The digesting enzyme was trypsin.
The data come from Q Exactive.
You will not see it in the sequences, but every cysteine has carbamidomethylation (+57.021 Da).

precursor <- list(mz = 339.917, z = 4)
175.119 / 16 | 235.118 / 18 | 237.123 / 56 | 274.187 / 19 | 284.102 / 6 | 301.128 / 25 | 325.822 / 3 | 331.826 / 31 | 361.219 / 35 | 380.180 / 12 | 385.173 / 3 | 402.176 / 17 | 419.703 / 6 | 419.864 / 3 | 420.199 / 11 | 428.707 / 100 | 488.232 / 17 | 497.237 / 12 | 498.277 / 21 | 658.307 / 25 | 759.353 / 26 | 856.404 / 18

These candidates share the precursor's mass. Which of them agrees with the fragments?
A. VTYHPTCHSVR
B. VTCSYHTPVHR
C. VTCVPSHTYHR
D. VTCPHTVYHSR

Best fit: A
Match counts for b and y ions: 12 for A, 2 for B, 2 for C and 2 for D.

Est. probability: 99%
What each peak is:
y1	175.119
y2	274.187
y3	361.219
y4	498.277
y5	658.307
y6	759.353
y6(2+)	380.180
y7	856.404
y7(2+)	428.707
y8(2+)	497.237
y8(3+)	331.826
y10(3+)	419.864
y7-H2O(2+)	419.703
y8-H2O(2+)	488.232
HP internal	235.118
YH internal	301.128
TYH internal	402.176